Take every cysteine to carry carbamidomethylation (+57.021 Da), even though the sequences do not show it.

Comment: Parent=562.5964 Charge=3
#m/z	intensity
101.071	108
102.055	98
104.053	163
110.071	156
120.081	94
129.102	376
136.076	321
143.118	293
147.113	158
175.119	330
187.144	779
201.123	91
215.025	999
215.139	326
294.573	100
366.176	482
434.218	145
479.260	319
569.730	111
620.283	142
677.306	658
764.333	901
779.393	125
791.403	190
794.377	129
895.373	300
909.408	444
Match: unassigned

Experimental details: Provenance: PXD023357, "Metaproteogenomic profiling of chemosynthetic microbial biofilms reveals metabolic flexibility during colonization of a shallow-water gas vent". Proteins extracted in Laemmli buffer with DTT, sonication, 95 °C, then urea; SDS-PAGE in-gel tryptic digest; label-free nanoLC-MS/MS on C18 with Q Exactive HF, data-dependent top-20 HCD; X!Tandem search against metagenomes. Sample conditions: organism: microbial mat metagenome (Epsilon- and Gammaproteobacteria); material: filamentous microbial biofilm; setting: shallow-water marine gas vent, about 3 m depth; extract: total protein, Laemmli buffer and urea, in-gel trypsin digest; method: label-free nanoLC-MS/MS, C18, Q Exactive HF, data-dependent acquisition. Digestion protease: trypsin.